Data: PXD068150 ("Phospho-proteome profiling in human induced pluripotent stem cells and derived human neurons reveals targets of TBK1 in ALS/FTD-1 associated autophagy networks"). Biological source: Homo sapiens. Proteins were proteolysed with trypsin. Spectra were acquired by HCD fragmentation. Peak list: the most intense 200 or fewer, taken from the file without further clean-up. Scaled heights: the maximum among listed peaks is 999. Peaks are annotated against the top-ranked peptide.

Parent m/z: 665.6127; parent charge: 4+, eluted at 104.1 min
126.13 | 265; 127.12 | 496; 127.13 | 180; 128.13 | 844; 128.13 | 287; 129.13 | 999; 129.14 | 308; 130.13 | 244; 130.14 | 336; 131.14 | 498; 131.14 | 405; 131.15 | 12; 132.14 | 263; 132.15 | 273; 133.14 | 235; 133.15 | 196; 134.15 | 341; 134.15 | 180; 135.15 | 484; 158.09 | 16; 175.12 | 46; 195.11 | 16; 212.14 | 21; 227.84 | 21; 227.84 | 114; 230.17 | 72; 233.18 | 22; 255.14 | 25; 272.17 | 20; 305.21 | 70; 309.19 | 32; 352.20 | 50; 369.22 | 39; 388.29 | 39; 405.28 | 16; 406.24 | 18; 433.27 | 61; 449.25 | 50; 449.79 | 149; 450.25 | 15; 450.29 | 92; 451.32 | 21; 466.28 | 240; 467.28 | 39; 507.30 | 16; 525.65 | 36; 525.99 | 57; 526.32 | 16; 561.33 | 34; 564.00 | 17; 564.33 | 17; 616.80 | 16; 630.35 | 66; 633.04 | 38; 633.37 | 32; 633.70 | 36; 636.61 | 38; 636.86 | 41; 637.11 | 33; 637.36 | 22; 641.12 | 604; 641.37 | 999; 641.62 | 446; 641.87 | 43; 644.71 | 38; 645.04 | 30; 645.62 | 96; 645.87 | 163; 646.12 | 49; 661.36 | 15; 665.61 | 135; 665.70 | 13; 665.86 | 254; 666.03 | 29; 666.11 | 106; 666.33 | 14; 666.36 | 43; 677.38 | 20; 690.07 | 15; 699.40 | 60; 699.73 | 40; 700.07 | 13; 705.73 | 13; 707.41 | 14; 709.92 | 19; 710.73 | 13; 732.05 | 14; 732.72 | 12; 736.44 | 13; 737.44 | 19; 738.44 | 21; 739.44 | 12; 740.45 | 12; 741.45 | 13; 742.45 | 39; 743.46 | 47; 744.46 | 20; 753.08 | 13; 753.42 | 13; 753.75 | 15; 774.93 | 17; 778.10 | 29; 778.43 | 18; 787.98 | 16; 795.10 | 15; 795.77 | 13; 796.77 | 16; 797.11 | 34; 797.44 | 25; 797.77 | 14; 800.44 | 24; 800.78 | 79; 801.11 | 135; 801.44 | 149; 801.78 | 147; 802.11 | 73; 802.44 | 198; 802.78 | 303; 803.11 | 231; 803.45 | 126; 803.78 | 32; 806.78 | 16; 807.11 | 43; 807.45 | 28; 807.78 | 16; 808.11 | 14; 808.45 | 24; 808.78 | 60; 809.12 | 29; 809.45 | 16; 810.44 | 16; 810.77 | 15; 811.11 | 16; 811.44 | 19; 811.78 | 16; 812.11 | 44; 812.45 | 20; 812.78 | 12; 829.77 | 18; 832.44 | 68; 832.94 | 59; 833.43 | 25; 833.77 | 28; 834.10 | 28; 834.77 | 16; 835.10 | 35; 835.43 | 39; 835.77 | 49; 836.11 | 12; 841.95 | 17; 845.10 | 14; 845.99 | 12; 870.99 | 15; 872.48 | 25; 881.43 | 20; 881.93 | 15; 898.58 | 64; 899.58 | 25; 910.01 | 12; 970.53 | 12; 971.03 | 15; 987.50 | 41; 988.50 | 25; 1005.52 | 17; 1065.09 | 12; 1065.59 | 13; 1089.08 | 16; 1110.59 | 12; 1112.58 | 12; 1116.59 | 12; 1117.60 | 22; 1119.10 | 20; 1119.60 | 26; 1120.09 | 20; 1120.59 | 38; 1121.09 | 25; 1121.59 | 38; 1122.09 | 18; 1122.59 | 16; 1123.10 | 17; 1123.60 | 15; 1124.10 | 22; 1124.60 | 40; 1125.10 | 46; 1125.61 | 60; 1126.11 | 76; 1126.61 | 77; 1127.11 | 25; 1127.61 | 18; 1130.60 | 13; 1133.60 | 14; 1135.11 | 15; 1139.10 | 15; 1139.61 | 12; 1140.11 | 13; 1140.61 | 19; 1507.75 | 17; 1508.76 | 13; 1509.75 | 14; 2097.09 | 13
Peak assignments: y1 +R at 175.12 | y2 +P at 272.17 | y3 +P at 369.22 | y4 +P at 466.28 | y5 +K(+304.21) at 898.58 | y5++ at 449.79 | y6++ +D at 507.30 | y8++ +K(+304.21)E at 787.98 | y8+++ at 525.65 | y9+++ +D at 564.00 | y10++ +E at 910.01 | y11+++ +I at 644.71 | b1 +(+304.21)-Q at 433.27 | b2 +Q at 561.33 | b9++ at 881.43 | b10+++ +K(+304.21) at 732.05 | y1-NH3 at 158.09 | y2-NH3 at 255.14 | y3-NH3 at 352.20 | y4-NH3 at 449.25 | y13-H3PO4++ at 1065.09 | b3-H3PO4 at 630.35 | b5-H3PO4 at 872.48 | b6-H3PO4 at 987.50 | b8-H3PO4++ at 774.93 | b9-H3PO4++ at 832.44 | a1 at 405.28 | prec-H3PO4++++ at 641.12 | prec-NH3++++ at 661.36 | prec++++ at 665.61 | int. EDK(+304.21) at 677.38 | intact tag at 305.21 | reporter at 126.13 | reporter at 127.12 | reporter at 127.13 | reporter at 128.13 | reporter at 128.13 | reporter at 129.13 | reporter at 129.14 | reporter at 130.13 | reporter at 130.14 | reporter at 131.14 | reporter at 131.14 | reporter at 131.15 | reporter at 132.14 | reporter at 132.15 | reporter at 133.14 | reporter at 133.15 | reporter at 134.15 | reporter at 134.15 | reporter at 135.15 | y4-NH3 iso1 at 450.25 | y5++ iso1 at 450.29 | y4 iso1 at 467.28 | y8+++ iso1 at 525.99 | y8+++ iso2 at 526.32 | y9+++ iso1 at 564.33 | prec-H3PO4++++ iso1 at 641.37 | prec-H3PO4++++ iso2 at 641.62 | prec-H3PO4++++ iso3 at 641.87 | y11+++ iso1 at 645.04 | prec++++ iso1 at 665.86 | prec++++ iso2 at 666.11 | prec++++ iso3 at 666.36 | b9-H3PO4++ iso1 at 832.94 | b9-H3PO4++ iso2 at 833.43 | b9++ iso1 at 881.93 | y5 iso1 at 899.58 | b6-H3PO4 iso1 at 988.50 | y13-H3PO4++ iso1 at 1065.59
Peptide: (+304.21)-QQS(+79.97)IEDK(+304.21)EDK(+304.21)PPPR (prob. 0.99)
Modifications: a TMTpro tag on the N-terminus, phosphorylation on S3, a TMTpro tag on K7 and a TMTpro tag on K10; Calculated monoisotopic mass: 2658.4200 Da; Precursor mass error: +0.6 ppm; Explained intensity: 71%; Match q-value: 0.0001; Protein match: Protein PRRC2B (PRRC2B, Q5JSZ5); Order taken from the database: K7-E8